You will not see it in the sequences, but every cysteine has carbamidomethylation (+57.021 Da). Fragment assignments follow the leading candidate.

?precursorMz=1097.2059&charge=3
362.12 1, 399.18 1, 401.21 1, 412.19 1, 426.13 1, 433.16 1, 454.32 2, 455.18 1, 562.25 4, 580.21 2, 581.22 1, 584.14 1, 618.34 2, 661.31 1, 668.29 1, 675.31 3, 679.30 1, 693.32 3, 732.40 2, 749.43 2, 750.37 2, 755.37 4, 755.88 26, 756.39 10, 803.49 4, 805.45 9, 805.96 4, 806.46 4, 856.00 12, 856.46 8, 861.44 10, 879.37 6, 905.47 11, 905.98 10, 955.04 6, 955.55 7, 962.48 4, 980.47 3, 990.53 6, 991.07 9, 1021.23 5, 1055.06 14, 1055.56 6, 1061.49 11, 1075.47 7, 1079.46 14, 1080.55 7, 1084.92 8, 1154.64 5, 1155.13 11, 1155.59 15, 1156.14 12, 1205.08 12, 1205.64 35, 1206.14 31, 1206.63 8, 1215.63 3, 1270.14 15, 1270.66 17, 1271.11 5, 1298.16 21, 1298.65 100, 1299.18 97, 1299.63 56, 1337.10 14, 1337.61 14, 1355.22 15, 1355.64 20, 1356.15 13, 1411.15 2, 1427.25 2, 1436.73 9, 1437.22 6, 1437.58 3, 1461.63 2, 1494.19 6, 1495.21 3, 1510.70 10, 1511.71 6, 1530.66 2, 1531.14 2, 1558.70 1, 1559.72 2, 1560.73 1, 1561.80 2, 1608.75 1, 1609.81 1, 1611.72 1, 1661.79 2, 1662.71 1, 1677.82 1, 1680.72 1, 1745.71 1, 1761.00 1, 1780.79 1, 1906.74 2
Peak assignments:
mz,ion
750.37,y6
991.07,y18++
562.25,b9++
755.37,b13++
805.96,b14++
905.98,b16++
955.55,b17++
1461.63,y13-H2O
861.44,b15-H2O++
1270.66,b23++ or y23-H2O++
Top candidate: [+43.0058]-MKKTAEDYLGETVTEAVVTVPAYFNDAQR (0.30)

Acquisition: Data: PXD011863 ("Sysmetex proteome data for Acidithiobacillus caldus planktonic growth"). The origin of the sample is Acidithiobacillus caldus. Experimental condition: material: planktonic cells. Digest: trypsin. Mass spectrometer: LTQ Orbitrap Elite. Expect fragment mass errors of up to 0.5 m/z.